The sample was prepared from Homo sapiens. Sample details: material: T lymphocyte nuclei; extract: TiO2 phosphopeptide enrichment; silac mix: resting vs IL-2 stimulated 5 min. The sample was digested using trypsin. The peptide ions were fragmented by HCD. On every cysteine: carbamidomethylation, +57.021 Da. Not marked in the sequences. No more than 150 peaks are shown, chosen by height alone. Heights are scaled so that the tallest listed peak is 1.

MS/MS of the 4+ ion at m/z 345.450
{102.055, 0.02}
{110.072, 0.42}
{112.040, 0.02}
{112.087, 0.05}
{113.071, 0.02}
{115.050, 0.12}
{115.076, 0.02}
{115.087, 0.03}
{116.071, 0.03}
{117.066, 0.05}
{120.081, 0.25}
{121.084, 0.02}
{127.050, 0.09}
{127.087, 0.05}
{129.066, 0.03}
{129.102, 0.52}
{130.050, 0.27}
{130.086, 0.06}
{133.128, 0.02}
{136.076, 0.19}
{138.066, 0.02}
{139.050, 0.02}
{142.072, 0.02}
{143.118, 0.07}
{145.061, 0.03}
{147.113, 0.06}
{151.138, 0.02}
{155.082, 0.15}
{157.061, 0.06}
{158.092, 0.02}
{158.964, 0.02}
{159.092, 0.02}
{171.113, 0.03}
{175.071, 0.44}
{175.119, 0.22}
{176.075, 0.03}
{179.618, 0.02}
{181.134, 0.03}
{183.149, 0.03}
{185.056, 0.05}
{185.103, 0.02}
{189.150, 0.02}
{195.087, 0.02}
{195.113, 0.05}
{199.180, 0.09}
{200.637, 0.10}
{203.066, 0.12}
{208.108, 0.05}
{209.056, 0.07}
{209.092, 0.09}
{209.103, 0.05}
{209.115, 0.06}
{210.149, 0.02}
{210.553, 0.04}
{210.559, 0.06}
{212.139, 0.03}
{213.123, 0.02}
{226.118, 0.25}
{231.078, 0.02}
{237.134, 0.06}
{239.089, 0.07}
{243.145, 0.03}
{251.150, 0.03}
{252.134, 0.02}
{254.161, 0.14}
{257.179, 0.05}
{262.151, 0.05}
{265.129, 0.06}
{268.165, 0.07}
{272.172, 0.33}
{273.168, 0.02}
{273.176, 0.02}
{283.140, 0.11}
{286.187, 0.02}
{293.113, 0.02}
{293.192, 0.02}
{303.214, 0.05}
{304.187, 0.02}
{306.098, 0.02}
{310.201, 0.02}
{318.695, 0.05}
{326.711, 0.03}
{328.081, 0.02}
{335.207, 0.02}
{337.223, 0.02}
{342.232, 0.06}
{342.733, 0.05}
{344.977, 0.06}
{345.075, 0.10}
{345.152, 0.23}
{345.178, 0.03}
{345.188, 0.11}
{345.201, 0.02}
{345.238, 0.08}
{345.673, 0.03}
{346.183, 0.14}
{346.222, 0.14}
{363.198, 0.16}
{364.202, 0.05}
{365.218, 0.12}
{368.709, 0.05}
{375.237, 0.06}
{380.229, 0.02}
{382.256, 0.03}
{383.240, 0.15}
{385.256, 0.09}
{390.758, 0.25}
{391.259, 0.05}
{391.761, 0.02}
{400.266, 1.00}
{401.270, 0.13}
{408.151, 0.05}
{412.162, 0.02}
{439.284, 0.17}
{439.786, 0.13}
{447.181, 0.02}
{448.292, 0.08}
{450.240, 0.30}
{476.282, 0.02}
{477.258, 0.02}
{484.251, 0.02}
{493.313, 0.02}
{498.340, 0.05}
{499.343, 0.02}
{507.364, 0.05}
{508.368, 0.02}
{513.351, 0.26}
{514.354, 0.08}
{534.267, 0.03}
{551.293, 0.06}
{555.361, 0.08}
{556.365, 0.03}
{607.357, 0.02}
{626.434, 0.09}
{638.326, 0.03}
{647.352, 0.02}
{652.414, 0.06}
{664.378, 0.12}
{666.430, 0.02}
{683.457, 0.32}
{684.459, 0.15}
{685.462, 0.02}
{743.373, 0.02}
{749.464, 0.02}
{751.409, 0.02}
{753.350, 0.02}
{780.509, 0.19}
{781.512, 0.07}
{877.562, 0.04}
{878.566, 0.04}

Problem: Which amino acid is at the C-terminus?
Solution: It is lysine (K).

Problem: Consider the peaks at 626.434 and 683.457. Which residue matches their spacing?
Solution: The peaks are 57.023 apart, matching glycine (G) with residue mass 57.021.

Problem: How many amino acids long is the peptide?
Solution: 13 residues long.

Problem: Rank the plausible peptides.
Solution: DSGNKPPGLLPRK (confidence 99%)

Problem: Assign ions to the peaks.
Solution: y3+ 400.266, y1-H2O+ 129.102, a2+ 175.071, y6+ 683.457, y4+ 513.351, y7++ 390.758, y7+ 780.509, y8++ 439.284, y3-NH3+ 383.240, y6+ iso1 684.459, y3+ iso1 401.270, y8++ iso1 439.786, b2+ 203.066, PPGL internal 365.218, y3++ 200.637, y5+ 626.434, y4+ iso1 514.354, y7+ iso1 781.512, PGL internal 268.165, y1-NH3+ 130.086, y6++ 342.232, y1+ 147.113, b2-H2O+ 185.056, y2+ 303.214, y7++ iso1 391.259, y6++ iso1 342.733, y4++ 257.179, imm R-NH3 112.087, y8+ 877.562, a2+ iso1 176.075, y3-H2O+ 382.256, y7++ iso2 391.761, y6+ iso2 685.462, y8+++ 293.192, KPPG internal 380.229, PPG internal 252.134, y6-NH3+ 666.430, b8+ 753.350, y2-NH3+ 286.187

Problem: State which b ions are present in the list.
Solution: b2 and b8.

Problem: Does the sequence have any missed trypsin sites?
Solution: n = 1; after R12.

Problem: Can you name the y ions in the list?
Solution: y1, y2, y3, y4, y5, y6, y7 and y8.

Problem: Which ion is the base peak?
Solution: m/z 400.266 is y3+: the last 3 residues (PRK), charge 1+.